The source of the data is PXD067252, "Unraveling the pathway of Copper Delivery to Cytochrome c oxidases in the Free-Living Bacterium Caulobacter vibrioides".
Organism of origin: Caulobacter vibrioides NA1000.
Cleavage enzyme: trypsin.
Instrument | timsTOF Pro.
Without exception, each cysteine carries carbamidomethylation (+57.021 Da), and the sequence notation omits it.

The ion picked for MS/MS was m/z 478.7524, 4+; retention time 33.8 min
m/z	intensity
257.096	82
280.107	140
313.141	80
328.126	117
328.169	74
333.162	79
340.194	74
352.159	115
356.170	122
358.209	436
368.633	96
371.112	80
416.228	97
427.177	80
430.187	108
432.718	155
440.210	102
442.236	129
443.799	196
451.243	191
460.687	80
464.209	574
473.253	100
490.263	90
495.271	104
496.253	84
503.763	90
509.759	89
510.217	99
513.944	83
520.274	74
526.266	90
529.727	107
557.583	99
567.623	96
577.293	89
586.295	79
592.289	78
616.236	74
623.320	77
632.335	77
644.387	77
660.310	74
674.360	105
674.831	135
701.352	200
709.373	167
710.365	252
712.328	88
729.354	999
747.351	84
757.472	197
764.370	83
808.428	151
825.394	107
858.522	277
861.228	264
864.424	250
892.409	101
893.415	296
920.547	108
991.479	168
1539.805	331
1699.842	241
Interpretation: VICFRPPAYVVDHPNK
ID confidence: 0.90
Other contenders: none close
Formula: C88H134N24O22S
Calculated monoisotopic mass: 1910.9825 Da
Precursor error: -1.1 ppm
Taxon: Caulobacter vibrioides
Measured neutral mass: 1910.980 Da
Residues whose order the peaks leave open: V1-I2, F4-Y9, V11-D12, P14-K16
Peaks accounted for: 358.209 = y3, 495.271 = y4, 513.944 = y13+++, 592.289 = y5-H2O, 709.373 = y6, 808.428 = y7, 1539.805 = y13, 1699.842 = y14